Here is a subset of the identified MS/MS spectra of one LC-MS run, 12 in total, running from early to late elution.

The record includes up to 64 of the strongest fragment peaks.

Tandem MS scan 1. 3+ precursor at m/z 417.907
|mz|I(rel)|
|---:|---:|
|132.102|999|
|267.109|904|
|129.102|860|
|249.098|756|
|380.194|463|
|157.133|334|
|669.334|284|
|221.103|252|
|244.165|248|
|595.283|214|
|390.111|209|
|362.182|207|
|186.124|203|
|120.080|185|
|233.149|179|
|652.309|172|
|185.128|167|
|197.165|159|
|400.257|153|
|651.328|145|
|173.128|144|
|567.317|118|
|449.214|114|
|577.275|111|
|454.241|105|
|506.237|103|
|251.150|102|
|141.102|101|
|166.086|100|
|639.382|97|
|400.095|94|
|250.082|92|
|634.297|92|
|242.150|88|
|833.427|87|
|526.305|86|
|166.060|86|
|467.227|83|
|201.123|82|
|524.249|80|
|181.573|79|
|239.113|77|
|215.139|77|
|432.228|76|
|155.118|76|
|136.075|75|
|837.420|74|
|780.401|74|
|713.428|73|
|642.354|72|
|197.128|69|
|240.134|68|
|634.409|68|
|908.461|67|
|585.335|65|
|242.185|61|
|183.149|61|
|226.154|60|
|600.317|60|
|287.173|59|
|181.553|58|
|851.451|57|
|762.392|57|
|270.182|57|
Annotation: {"132.102": "y1 +L", "267.109": "b2 +EH", "380.194": "b3 +L", "467.227": "b4 +S", "524.249": "b5 +G", "595.283": "b6 +A", "652.309": "b7 +G", "780.401": "b8 +K", "851.451": "b9 +A", "270.182": "y3-18", "249.098": "b2-18", "362.182": "b3-18", "449.214": "b4-18", "506.237": "b5-18", "577.275": "b6-18", "634.297": "b7-18", "762.392": "b8-18", "833.427": "b9-18", "239.113": "a2", "157.133": "AI-28 internal", "173.128": "LS-28 internal", "185.128": "AI internal", "186.124": "GK internal", "201.123": "LS internal", "242.150": "AIG internal", "251.150": "HL internal"}
ID: EHLSGAGKAIGVL (prob. 99%)
Modifications: none | Molecular formula: C55H94N16O17 | Calculated monoisotopic mass: 1250.6983 Da | Bond coverage: 9 of 12

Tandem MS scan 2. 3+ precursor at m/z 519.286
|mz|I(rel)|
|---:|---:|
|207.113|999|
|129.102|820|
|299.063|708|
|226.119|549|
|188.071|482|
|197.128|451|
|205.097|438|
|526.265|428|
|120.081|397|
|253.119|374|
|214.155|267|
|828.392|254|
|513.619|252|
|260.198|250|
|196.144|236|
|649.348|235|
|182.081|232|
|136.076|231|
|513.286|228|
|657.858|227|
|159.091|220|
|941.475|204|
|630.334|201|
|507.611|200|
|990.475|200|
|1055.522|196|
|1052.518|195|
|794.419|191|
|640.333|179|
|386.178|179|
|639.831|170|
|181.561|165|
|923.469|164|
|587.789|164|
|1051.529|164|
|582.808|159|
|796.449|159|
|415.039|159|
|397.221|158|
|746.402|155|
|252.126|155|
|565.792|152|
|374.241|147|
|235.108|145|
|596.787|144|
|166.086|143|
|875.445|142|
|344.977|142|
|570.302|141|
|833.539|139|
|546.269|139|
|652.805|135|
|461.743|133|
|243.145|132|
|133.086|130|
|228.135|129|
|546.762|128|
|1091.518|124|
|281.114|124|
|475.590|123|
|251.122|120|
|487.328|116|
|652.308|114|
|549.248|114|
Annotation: {"260.198": "y2 +KL", "374.241": "y3 +N", "487.328": "y4 +L", "565.792": "y9^2+", "657.858": "y11^2+ +AI", "649.348": "y11-17^2+", "794.419": "b7-17", "397.221": "b7-18^2+", "923.469": "b8-17", "461.743": "b8-18^2+", "1051.529": "b9-18", "1052.518": "b9-17", "526.265": "b9-18^2+", "582.808": "b10-18^2+", "639.831": "b11-18^2+", "214.155": "a2", "513.286": "precursor-18^3+", "513.619": "precursor-17^3+", "386.178": "RND internal", "640.333": "b11-18^2+ iso1"}
ID: QLAIRNDEELNKL (prob. 90%)
Modifications: none | Molecular formula: C66H114N20O23 | Calculated monoisotopic mass: 1554.8366 Da | Bond coverage: 5 of 12

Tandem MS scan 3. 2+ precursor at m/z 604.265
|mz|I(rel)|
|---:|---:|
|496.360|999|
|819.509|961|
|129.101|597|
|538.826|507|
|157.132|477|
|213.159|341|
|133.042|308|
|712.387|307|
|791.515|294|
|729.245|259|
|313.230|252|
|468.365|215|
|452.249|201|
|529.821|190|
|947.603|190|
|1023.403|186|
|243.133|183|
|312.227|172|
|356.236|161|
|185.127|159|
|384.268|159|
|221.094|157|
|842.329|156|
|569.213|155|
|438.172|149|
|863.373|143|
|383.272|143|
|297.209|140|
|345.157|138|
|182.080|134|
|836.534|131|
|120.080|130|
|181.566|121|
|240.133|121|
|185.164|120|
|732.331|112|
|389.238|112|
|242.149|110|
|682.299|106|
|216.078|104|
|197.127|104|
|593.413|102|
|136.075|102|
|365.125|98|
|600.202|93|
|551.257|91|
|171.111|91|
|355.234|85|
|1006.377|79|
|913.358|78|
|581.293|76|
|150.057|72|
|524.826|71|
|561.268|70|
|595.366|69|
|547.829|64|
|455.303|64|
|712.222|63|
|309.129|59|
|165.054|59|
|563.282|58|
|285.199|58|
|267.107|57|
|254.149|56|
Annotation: {"182.080": "y1 +Y", "561.268": "y4 +HEL", "732.331": "y6 +GN", "863.373": "y7 +M", "1023.403": "y8 +C[Carbamidomethyl]", "185.127": "b2 +AL", "345.157": "b3 +C[Carbamidomethyl]", "913.358": "b8", "1006.377": "y8-17", "157.132": "a2", "133.042": "imm C(cam)", "136.075": "imm Y"}
ID: ALC[Carbamidomethyl]MGNHELY (prob. 90%)
Modifications: carbamidomethylation on C3 | Molecular formula: C51H78N14O16S2 | Calculated monoisotopic mass: 1206.5162 Da | Bond coverage: 6 of 9

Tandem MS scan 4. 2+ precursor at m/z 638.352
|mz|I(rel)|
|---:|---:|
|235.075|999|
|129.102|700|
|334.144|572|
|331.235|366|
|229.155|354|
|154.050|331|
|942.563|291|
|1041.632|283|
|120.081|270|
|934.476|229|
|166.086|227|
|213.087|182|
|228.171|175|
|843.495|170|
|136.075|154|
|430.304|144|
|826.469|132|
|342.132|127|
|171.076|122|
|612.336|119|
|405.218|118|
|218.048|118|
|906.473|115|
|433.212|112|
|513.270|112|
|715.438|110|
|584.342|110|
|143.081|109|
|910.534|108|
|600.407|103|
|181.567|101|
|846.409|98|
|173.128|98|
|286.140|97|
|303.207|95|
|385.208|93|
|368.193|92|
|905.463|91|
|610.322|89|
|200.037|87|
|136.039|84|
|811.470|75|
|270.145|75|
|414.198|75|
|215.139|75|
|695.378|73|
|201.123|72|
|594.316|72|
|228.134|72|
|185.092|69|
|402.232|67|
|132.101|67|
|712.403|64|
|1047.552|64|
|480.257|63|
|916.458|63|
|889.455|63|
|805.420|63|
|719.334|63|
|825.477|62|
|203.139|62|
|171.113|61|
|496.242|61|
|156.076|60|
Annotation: {"132.101": "y1 +L", "203.139": "y2 +A", "331.235": "y3 +K", "430.304": "y4 +V", "600.407": "y6 +GI", "715.438": "y7 +D", "843.495": "y8 +Q", "942.563": "y9 +V", "1041.632": "y10 +V", "235.075": "b2 +SM[Oxidation]", "334.144": "b3 +V", "433.212": "b4 +V", "846.409": "b8", "825.477": "y8-18", "826.469": "y8-17", "171.076": "b2-64", "270.145": "b3-64", "405.218": "a4", "286.140": "DGI internal", "385.208": "DGIV internal", "414.198": "QDGI internal"}
ID: SM[Oxidation]VVQDGIVKAL (prob. 99%)
Modifications: oxidation on M2 | Molecular formula: C55H98N14O18S | Calculated monoisotopic mass: 1274.6904 Da | Bond coverage: 9 of 11

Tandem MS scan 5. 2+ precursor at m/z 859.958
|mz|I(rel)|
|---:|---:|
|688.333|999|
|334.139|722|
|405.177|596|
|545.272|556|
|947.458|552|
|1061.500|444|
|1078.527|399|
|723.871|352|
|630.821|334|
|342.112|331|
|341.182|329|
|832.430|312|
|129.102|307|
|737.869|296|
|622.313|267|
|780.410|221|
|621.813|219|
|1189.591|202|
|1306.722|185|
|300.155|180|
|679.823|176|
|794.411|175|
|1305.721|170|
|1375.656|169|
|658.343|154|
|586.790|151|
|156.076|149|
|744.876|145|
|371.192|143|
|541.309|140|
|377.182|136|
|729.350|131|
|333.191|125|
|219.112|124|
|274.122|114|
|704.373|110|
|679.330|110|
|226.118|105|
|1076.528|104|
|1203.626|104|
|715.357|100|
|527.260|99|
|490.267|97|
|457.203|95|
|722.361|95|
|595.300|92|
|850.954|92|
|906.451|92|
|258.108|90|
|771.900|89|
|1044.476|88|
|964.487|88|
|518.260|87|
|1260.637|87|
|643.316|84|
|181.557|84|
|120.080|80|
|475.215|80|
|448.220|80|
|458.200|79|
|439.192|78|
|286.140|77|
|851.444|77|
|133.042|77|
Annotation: {"541.309": "b5", "704.373": "b6 +Y", "832.430": "b7 +Q", "947.458": "b8 +D", "1061.500": "b9 +N", "1189.591": "b10 +K", "595.300": "b10^2+", "1260.637": "b11 +A", "630.821": "b11^2+", "1375.656": "b12 +D", "688.333": "b12^2+", "737.869": "b13^2+ +V", "794.411": "b14^2+ +I", "1044.476": "b9-17", "586.790": "b10-17^2+", "621.813": "b11-18^2+", "622.313": "b11-17^2+", "679.330": "b12-18^2+", "679.823": "b12-17^2+", "729.350": "b13-17^2+", "129.102": "a2", "850.954": "precursor-18^2+", "851.444": "precursor-17^2+", "286.140": "ADV internal"}
ID: VGLRDYQDNKADVIL (prob. 99%)
Modifications: none | Molecular formula: C75H123N21O25 | Calculated monoisotopic mass: 1717.8999 Da | Bond coverage: 10 of 14

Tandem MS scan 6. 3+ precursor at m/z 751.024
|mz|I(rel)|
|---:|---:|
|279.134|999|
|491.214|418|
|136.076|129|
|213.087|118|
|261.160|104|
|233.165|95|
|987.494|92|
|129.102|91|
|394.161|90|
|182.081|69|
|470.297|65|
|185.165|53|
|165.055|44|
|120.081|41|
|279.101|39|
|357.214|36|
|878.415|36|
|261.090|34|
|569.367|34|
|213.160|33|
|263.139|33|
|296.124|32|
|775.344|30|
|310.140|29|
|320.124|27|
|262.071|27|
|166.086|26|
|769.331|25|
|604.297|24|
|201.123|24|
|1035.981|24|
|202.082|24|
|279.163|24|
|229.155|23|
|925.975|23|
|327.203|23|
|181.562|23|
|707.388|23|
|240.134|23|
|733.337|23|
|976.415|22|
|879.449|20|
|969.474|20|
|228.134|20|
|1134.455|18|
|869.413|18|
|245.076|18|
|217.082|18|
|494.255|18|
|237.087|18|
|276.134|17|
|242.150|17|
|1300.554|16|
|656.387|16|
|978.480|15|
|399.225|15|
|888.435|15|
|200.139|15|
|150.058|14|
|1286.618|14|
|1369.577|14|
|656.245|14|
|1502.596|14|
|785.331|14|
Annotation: {"182.081": "y1 +Y", "296.124": "y2 +N", "213.160": "b2 +VI", "470.297": "b4 +KE", "569.367": "b5 +V", "987.494": "b9", "494.255": "b9^2+", "878.415": "b16^2+", "978.480": "b18^2+ +LS", "279.101": "y2-17", "1134.455": "y10-17", "869.413": "b16-18^2+", "185.165": "a2", "136.076": "imm Y"}
ID: VIKEVSSEDIADMHSNLSNY (prob. 90%)
Modifications: none | Molecular formula: C95H151N25O36S | Calculated monoisotopic mass: 2250.0474 Da | Bond coverage: 7 of 19

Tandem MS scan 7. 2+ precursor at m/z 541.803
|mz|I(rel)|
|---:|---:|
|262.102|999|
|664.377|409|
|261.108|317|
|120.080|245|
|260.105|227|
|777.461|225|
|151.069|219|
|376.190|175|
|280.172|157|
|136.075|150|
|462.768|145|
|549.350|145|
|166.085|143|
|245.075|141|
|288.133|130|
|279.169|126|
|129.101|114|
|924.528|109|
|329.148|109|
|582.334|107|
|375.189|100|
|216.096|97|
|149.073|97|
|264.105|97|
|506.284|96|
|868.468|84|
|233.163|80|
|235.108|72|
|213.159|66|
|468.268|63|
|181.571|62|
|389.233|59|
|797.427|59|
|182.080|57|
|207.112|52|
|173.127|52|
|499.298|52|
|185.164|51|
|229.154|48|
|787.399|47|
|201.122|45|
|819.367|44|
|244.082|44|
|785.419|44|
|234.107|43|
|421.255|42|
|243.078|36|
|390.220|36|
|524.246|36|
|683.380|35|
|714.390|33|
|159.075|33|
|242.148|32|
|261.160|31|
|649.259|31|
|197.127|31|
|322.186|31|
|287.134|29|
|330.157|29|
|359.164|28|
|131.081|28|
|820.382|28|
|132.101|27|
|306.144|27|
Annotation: {"166.085": "y1 +F", "322.186": "y2 +R", "421.255": "y3 +V", "549.350": "y4 +K", "664.377": "y5 +D", "777.461": "y6 +I", "389.233": "y6^2+", "924.528": "y7 +F", "462.768": "y7^2+", "506.284": "y8^2+ +S", "159.075": "b2 +AS", "306.144": "b3 +F", "288.133": "b3-18", "131.081": "a2", "499.298": "DKVR internal", "120.080": "imm F"}
ID: ASFIDKVRF (prob. 99%)
Modifications: none | Molecular formula: C51H79N13O13 | Calculated monoisotopic mass: 1081.5920 Da | Bond coverage: 8 of 8

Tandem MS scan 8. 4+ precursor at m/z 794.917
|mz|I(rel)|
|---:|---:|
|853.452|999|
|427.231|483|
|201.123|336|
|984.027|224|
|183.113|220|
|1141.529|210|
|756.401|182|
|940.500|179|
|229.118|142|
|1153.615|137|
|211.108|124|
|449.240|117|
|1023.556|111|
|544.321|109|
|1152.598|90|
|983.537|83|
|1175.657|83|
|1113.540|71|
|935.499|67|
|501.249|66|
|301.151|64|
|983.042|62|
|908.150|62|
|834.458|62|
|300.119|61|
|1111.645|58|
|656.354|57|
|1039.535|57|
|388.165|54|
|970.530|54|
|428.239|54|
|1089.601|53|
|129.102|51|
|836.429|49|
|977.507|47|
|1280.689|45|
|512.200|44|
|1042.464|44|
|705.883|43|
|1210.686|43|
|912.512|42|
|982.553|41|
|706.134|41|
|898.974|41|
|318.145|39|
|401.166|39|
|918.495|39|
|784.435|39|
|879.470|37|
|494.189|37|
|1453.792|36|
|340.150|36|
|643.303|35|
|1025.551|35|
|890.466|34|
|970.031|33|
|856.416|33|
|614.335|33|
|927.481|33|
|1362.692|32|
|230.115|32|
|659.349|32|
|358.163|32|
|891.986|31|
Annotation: {"544.321": "y4", "659.349": "y5 +D", "756.401": "y6 +P", "853.452": "y7 +P", "427.231": "y7^2+", "1023.556": "y9 +GI", "1152.598": "y10 +E", "1280.689": "y11 +K", "918.495": "y16^2+", "982.553": "y17^2+ +K", "1153.615": "y20^2+ +ENV", "908.150": "y24^3+", "940.500": "y25^3+ +P", "229.118": "b2 +EV", "358.163": "b3 +E", "836.429": "y7-17", "211.108": "b2-18", "340.150": "b3-18", "201.123": "a2", "300.119": "PSD internal", "401.166": "PSDT internal"}
ID: EVEPSDTIENVKAKIQDKEGIPPDQQRL (prob. 90%)
Modifications: none | Molecular formula: C136H226N38O49 | Calculated monoisotopic mass: 3175.6361 Da | Bond coverage: 13 of 27

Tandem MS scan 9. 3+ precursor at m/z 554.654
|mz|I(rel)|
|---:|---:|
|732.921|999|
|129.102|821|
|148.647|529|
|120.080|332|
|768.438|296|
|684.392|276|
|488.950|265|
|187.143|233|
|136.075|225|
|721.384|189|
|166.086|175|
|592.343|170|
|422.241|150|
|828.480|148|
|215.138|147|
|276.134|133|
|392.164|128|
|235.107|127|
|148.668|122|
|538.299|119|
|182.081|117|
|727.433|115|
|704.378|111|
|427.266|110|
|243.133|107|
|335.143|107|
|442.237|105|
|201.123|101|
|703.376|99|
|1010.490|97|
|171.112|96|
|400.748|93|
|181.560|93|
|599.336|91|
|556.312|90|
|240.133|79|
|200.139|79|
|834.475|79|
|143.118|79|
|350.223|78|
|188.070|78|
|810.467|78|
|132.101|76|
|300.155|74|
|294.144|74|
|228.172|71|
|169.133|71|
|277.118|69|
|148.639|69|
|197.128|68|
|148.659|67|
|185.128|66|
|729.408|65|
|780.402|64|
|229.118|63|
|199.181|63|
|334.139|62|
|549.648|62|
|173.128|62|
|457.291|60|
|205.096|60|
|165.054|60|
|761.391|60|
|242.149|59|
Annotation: {"166.086": "y1 +F", "294.144": "y2 +Q", "422.241": "y3 +K", "592.343": "y5 +GI", "721.384": "y6 +E", "834.475": "y7 +L", "228.172": "b2 +VK", "727.433": "b6", "828.480": "b7 +T", "276.134": "y2-18", "277.118": "y2-17", "703.376": "y6-18", "810.467": "b7-18", "120.080": "imm F"}
ID: VKKEELTLEGIKQF (prob. 99%)
Modifications: none | Molecular formula: C76H128N18O23 | Calculated monoisotopic mass: 1660.9400 Da | Bond coverage: 8 of 13

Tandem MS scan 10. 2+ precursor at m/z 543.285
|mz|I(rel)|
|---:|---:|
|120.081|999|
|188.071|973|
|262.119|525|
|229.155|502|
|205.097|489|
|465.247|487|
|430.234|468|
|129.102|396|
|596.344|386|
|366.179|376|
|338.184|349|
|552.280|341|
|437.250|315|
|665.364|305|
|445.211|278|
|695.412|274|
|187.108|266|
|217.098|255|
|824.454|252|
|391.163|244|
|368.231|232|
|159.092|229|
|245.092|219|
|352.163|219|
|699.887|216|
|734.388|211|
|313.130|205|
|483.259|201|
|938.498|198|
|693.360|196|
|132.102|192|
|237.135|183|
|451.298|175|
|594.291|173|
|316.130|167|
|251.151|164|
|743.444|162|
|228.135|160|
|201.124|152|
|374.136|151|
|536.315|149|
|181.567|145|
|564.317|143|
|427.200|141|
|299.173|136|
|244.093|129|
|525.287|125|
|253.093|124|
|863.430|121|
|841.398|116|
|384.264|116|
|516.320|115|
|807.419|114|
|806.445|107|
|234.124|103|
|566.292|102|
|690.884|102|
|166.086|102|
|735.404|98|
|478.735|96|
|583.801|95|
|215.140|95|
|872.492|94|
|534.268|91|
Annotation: {"132.102": "y1 +L", "368.231": "y3 +HV", "483.259": "y4 +D", "596.344": "y5 +L", "695.412": "y6 +V", "824.454": "y7 +E", "938.498": "y8 +N", "262.119": "b2 +FN", "391.163": "b3 +E", "465.247": "y4-18", "806.445": "y7-18", "245.092": "b2-17", "374.136": "b3-17", "234.124": "a2", "352.163": "DHV internal", "366.179": "LDH internal", "120.081": "imm F"}
ID: FNEVLDHVL (prob. 99%)
Modifications: none | Molecular formula: C50H76N12O15 | Calculated monoisotopic mass: 1084.5553 Da | Bond coverage: 7 of 8

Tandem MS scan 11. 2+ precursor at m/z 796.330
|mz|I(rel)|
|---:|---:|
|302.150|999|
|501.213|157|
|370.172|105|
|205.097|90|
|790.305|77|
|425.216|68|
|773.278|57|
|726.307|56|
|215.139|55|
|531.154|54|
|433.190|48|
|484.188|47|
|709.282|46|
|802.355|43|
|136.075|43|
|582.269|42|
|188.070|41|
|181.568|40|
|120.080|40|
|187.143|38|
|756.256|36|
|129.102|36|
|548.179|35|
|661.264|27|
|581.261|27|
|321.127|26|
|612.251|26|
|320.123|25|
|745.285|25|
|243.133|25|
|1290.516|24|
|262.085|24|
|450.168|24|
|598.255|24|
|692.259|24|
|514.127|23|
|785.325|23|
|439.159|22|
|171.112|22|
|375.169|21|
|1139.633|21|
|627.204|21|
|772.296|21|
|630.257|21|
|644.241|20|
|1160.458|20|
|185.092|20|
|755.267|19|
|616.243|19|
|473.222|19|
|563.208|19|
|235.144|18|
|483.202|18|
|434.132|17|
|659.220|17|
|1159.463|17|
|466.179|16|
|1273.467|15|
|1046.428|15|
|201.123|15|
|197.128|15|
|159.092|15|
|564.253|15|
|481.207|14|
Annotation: {"205.097": "y1 +W", "302.150": "y2 +P", "433.190": "y3 +M", "802.355": "y7", "548.179": "b5", "661.264": "b6 +L", "790.305": "b7 +E", "1159.463": "b11", "1290.516": "b12 +M", "785.325": "y7-17", "531.154": "b5-17", "644.241": "b6-17", "726.307": "b7-64", "772.296": "b7-18", "773.278": "b7-17", "1273.467": "b12-17", "185.092": "PS internal", "215.139": "LE-28 internal", "243.133": "LE internal", "262.085": "NM[Oxidation] internal", "370.172": "PSAN internal", "375.169": "NM[Oxidation]L internal", "434.132": "GDNM[Oxidation] internal", "501.213": "PSANM internal", "159.092": "imm W", "1160.458": "b11 iso1"}
ID: NGDNM[Oxidation]LEPSANMPW (prob. 90%)
Modifications: oxidation on M5 | Molecular formula: C66H98N18O24S2 | Calculated monoisotopic mass: 1590.6443 Da | Bond coverage: 6 of 13

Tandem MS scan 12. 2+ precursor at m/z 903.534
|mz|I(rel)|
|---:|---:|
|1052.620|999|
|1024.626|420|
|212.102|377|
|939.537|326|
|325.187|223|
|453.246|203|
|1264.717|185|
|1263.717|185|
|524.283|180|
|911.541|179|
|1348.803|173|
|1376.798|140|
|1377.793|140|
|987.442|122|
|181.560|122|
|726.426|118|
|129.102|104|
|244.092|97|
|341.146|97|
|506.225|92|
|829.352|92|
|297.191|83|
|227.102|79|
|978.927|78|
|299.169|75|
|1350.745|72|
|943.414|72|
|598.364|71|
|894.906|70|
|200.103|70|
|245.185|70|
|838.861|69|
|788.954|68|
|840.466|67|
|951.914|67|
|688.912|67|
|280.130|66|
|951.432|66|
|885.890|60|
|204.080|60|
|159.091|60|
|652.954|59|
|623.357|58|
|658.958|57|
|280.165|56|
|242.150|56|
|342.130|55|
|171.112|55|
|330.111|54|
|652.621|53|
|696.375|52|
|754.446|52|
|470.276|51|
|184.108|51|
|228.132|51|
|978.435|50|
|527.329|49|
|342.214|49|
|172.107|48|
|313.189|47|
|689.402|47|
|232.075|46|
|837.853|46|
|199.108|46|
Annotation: {"754.446": "y7", "527.329": "b5", "598.364": "b6 +A", "726.426": "b7 +Q", "840.466": "b9 +GG", "939.537": "b10 +V", "470.276": "b10^2+", "1052.620": "b11 +L", "1263.717": "b13 +PN", "1376.798": "b14 +I", "688.912": "b14^2+", "623.357": "b13-18^2+", "911.541": "a10", "1024.626": "a11", "1348.803": "a14", "299.169": "QAV internal", "313.189": "IAQ internal", "325.187": "LPN internal", "453.246": "PNIQ internal", "524.283": "PNIQA internal", "1264.717": "b13 iso1", "1377.793": "b14 iso1"}
ID: GRVTIAQGGVLPNIQAVL (prob. 90%)
Modifications: none | Molecular formula: C80H140N24O23 | Calculated monoisotopic mass: 1805.0523 Da | Bond coverage: 8 of 17

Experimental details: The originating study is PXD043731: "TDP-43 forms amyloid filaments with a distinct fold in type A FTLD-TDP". This one is from Homo sapiens. Protein digestion was performed with chymotrypsin. The instrument in this experiment was Orbitrap Eclipse; ions were fragmented by HCD.